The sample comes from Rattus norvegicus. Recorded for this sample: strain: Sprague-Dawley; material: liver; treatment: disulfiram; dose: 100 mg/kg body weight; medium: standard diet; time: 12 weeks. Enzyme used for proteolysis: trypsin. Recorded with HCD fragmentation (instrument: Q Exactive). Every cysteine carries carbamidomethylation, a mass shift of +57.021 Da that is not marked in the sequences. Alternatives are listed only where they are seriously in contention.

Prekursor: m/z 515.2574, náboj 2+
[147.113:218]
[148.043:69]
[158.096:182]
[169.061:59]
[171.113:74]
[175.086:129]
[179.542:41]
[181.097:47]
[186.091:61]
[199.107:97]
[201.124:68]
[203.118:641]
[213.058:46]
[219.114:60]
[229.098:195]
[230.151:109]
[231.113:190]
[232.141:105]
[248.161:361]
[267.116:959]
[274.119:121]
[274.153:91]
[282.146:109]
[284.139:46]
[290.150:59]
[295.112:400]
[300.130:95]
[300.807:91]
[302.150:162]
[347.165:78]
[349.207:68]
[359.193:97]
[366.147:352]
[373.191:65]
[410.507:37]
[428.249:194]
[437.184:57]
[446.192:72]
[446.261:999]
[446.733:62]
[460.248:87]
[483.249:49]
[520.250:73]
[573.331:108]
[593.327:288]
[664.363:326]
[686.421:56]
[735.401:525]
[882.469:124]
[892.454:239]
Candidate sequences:
* M(ox)FAAFPTTK (confidence 0.99)
Modified residues: oxidation on M1
Chemical formula: C48H72N10O13S
Monoisotopic mass: 1028.5001 Da
Matched intensity: 64%
Cleavages seen: 8 of 8
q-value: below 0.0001
Precursor neutral mass: 1028.500 Da
Residues whose order the peaks leave open: none
Identified fragments: y1 at 147.113; internal PT-CO at 171.113; internal PT-H2O at 181.097; internal PT at 199.107; internal FA at 219.114; y2-H2O at 230.151; b2-CH4SO at 231.113; y2 at 248.161; a2 at 267.116; internal FAA at 290.150; b2 at 295.112; b3-CH4SO at 302.150; y3 at 349.207; b3 at 366.147; y4-H2O at 428.249; b4 at 437.184; y4 at 446.261; y5 at 593.327; y6 at 664.363; y7 at 735.401; y8 at 882.469
Looks chimeric with: EGASILLDGR (2+, m/z 515.78): y2 at 232.141; y3 at 347.165; y4 at 460.248; y5 at 573.331; y6 at 686.421